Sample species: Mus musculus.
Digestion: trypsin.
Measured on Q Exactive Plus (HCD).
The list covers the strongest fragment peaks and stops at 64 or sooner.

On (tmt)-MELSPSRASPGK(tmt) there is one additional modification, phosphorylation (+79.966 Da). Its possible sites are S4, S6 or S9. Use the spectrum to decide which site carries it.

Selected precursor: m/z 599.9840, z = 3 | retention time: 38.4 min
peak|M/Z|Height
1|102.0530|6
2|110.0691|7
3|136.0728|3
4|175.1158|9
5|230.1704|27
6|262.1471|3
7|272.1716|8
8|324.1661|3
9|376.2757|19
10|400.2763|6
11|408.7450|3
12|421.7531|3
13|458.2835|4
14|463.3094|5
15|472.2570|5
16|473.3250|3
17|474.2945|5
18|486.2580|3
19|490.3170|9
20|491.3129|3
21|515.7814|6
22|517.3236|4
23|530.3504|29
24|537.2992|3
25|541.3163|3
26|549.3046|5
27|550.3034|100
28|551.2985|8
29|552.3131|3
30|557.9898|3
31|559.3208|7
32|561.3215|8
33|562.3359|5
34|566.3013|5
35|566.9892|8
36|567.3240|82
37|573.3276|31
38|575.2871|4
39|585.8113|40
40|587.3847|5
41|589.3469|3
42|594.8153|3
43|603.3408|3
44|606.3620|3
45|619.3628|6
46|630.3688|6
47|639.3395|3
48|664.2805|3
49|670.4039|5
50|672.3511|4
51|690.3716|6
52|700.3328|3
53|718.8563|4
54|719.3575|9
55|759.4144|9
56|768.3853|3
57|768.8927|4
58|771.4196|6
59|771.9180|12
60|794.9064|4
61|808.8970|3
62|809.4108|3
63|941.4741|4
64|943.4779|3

Putting the modification on S9 matches b7++ at 515.7814, b8++ at 551.2985 and y5 at 768.3853; putting it on S6 does not. The modification must be on S9, not on S4, to fit b7++ at 515.7814, b8++ at 551.2985 and b4 at 690.3716. site: S9 | peptide: (tmt)-MELSPSRAS(ph)PGK(tmt).

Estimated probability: 98%
Fragment ions:
  376.28 y1
  530.35 y3
  768.39 y5
  603.34 b3
  690.37 b4
  515.78 b7++
  551.30 b8++
  670.40 y5-H3PO4
  672.35 b4-H2O
  585.81 b9-H3PO4++
  567.32 p-H3PO4+++
  230.17 tag ion